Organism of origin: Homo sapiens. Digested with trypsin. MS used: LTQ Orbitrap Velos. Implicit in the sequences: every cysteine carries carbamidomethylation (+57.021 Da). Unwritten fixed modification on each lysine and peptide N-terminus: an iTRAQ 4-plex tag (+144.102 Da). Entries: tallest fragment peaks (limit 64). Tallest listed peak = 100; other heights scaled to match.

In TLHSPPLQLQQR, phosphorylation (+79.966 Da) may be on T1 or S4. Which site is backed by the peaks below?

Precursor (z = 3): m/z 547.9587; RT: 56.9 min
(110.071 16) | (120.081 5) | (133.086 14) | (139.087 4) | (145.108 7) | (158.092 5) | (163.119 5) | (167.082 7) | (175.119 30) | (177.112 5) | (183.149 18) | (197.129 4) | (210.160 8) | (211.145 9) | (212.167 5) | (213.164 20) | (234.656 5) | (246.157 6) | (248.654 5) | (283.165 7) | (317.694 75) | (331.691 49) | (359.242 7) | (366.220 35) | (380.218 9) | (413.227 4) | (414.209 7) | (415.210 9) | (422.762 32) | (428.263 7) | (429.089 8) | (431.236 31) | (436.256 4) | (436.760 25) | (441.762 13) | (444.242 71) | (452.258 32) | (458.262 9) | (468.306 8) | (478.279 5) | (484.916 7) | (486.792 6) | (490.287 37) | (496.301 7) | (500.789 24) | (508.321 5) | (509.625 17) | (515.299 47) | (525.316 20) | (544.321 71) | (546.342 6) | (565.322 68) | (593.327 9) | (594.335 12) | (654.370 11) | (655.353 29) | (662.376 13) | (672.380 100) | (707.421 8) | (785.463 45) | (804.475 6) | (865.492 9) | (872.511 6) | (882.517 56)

S4 bears the modification, and the peptide is TLHS(ph)PPLQLQQR. The site that agrees with b1 at 246.157, b2 at 359.242 and b3 at 496.301 is S4 and not T1.

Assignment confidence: firm, 99%
Annotation: 672.380 (y5), 544.321 (y4), 565.322 (b4-H3PO4), 882.517 (y7), 331.691 (b5-H3PO4^2), 515.299 (precursor-H3PO4^3), 785.463 (y6), 490.287 (y8^2), 431.236 (y3), 175.119 (y1), 655.353 (y5-NH3), 436.760 (b7-H3PO4^2), 500.789 (b8-H3PO4^2), 183.149 (PL-CO internal), 110.071 (Imm-H), 662.376 (b5-H3PO4), 441.762 (y7^2), 380.218 (b6-H3PO4^2), 211.145 (PL internal), 593.327 (y10-H3PO4^2), 865.492 (y7-NH3), 468.306 (a3), 496.301 (b3), 145.108 (cleaved tag), 359.242 (b2), 414.209 (y3-NH3), 283.165 (b4-H3PO4^2), 872.511 (b7-H3PO4), 246.157 (b1), 248.654 (b3^2), 158.092 (y1-NH3), 413.227 (y3-H2O), 436.256 (PPLQ internal)